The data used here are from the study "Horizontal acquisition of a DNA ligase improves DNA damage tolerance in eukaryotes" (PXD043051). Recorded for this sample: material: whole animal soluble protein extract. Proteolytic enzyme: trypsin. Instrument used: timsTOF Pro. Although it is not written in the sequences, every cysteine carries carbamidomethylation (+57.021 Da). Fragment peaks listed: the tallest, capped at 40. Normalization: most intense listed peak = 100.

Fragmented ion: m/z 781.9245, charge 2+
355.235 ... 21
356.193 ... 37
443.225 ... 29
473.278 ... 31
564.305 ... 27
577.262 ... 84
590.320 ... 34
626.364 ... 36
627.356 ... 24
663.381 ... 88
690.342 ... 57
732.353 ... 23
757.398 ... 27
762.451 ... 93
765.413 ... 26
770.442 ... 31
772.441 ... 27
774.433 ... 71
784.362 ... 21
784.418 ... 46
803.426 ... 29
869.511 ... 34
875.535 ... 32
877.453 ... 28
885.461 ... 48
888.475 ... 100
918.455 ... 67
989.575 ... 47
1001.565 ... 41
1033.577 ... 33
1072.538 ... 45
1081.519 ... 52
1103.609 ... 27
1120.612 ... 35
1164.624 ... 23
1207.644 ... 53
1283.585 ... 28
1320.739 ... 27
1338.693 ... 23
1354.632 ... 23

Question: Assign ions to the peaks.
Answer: 663.381 [y6]; 762.451 [y7]; 875.535 [y8]; 989.575 [y9]; 1120.612 [y10]; 1207.644 [y11]; 1320.739 [y12]; 356.193 [b3]; 443.225 [b4]; 784.362 [b7-17]

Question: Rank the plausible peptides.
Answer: NQLSMNIVGQAFLK (prob. 99%)